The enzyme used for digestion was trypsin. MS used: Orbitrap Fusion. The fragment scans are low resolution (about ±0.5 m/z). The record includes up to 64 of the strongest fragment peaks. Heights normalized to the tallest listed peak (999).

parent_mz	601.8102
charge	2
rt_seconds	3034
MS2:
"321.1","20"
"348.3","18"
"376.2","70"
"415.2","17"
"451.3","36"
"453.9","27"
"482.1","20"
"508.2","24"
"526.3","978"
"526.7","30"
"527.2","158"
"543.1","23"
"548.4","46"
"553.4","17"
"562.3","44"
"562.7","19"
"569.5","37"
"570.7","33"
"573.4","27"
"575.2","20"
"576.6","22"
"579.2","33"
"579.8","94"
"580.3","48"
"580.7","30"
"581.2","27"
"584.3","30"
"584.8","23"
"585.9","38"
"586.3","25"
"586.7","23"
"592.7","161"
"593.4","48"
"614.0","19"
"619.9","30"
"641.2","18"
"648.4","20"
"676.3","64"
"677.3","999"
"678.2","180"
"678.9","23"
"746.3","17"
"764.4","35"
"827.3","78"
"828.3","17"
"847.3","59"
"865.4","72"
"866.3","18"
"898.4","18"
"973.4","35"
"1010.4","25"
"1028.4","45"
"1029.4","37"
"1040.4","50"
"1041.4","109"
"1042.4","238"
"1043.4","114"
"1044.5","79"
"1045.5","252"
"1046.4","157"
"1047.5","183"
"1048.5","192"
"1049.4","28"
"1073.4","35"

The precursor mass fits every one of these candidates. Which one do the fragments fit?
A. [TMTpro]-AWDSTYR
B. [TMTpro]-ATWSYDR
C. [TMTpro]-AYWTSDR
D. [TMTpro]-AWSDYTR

A. Match counts for b and y ions: 10 for A, 3 for B, 3 for C and 7 for D.

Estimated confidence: confident, 99%
Fragment matches: [(348.3, "a(1)"), (376.2, "b(1)"), (508.2, "y(4)-H2O"), (526.3, "y(4)"), (562.3, "b(2)"), (592.7, "precursor-H2O++"), (677.3, "b(3)"), (678.2, "b(3) iso1"), (764.4, "b(4)"), (827.3, "y(6)"), (828.3, "y(6) iso1"), (847.3, "b(5)-H2O"), (865.4, "b(5)"), (866.3, "b(5) iso1"), (1010.4, "b(6)-H2O"), (1028.4, "b(6)"), (1029.4, "b(6) iso1")]